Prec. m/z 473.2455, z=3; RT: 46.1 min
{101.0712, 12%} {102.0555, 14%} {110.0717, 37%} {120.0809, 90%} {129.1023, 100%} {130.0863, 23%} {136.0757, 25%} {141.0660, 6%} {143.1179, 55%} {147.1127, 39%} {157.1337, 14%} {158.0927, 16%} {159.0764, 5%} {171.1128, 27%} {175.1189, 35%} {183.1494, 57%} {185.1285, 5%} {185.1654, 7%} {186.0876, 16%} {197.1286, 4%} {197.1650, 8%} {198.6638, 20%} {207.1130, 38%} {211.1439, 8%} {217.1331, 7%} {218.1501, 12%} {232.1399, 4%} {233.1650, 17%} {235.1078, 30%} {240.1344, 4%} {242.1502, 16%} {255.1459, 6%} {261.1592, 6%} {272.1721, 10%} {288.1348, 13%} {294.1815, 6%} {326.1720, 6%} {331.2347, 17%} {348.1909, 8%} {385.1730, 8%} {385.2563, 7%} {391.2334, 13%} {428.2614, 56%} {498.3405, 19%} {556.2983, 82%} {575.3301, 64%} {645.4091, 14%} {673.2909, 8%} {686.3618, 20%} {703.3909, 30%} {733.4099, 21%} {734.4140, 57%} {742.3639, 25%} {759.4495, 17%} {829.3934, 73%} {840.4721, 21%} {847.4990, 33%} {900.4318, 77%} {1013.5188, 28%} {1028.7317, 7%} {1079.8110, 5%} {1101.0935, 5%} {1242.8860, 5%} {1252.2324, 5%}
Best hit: VASFLASGEPFHR
Confidence: high, 99%
Calculated monoisotopic mass: 1416.7150 Da | Mass error: -0.2 ppm | Cleavages seen: 7 of 12 | Neutral mass: 1416.715 Da | Stretches of unproven order: V1-A2, S3-F4, G8-E9, P10-H12
Fragment assignments:
175.1189 → y1 +R
556.2983 → y4 +PFH
742.3639 → y6 +GE
829.3934 → y7 +S
900.4318 → y8 +A
1013.5188 → y9 +L
171.1128 → b2 +VA
158.0927 → y1-NH3
240.1344 → b3-H2O
143.1179 → a2
348.1909 → int(SFL)
102.0555 → Imm-E
110.0717 → Imm-H
120.0809 → Imm-F

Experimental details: The biological source of the sample is Schistosoma mansoni. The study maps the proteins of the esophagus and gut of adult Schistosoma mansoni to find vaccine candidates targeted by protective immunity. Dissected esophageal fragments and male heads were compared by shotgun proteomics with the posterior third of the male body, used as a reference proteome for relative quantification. Sample details: material: esophageal fragment; time: adult, 45 days after mouse infection. Proteins were cut into peptides with trypsin.